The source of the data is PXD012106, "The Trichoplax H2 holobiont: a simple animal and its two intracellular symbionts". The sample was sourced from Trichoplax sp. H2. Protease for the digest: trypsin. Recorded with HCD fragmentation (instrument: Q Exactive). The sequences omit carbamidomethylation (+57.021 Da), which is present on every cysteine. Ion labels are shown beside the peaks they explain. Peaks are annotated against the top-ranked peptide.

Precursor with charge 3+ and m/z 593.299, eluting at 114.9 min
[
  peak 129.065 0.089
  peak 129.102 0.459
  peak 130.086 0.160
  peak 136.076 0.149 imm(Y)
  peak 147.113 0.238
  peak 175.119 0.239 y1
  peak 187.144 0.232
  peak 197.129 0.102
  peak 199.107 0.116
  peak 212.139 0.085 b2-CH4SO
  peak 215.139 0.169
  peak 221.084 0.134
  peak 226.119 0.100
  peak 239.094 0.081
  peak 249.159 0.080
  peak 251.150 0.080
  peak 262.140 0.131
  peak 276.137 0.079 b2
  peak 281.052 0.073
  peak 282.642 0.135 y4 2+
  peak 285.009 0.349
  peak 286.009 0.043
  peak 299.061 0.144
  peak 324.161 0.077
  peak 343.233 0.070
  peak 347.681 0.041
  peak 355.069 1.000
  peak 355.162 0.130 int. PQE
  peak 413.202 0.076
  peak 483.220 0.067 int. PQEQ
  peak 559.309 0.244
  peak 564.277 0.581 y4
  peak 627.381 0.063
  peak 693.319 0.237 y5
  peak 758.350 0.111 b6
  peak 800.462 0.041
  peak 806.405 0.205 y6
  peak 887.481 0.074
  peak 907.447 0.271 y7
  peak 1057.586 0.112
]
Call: M(ox)KPQEQITLEPYER
Certainty: confident
Close rivals: n/a
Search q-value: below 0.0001; From protein: rRNA 2'-O-methyltransferase fibrillarin (TRIADDRAFT_64190, B3S5V8); Protein positions: 284-297; Neutral mass: 1776.875 Da; Residues the ladder does not order: M1-K2, P3-Q6, P11-E13